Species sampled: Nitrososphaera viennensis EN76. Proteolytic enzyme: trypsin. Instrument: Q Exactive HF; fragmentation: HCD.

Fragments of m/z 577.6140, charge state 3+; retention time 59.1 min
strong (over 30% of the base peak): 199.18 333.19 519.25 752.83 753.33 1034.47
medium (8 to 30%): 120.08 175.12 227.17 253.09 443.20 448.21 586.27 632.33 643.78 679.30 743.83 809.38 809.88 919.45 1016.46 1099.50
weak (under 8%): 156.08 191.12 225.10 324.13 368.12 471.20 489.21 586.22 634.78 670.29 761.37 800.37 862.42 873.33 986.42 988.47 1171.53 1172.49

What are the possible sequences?
IIFADHN(+0.98)GTEIADSAR
How sure: almost certain, 99%

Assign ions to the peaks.
120.08 imm(F)
175.12 y1
199.18 a2
225.10 DH-28 internal
227.17 b2
253.09 DH internal
324.13 ADH internal
333.19 y3
368.12 DHN(+0.98) internal
448.21 y4
471.20 FADH internal
519.25 y5
586.27 y11(2+)
632.33 y6
634.78 y12-18(2+)
643.78 y12(2+)
670.29 y13-18(2+)
679.30 y13(2+)
743.83 y14-18(2+)
752.83 y14(2+)
753.33 y14(2+) isotope
761.37 y7
800.37 y15-18(2+)
809.38 y15(2+)
809.88 y15(2+) isotope
862.42 y8
919.45 y9
1016.46 y10-18
1034.47 y10
1099.50 b10
1171.53 y11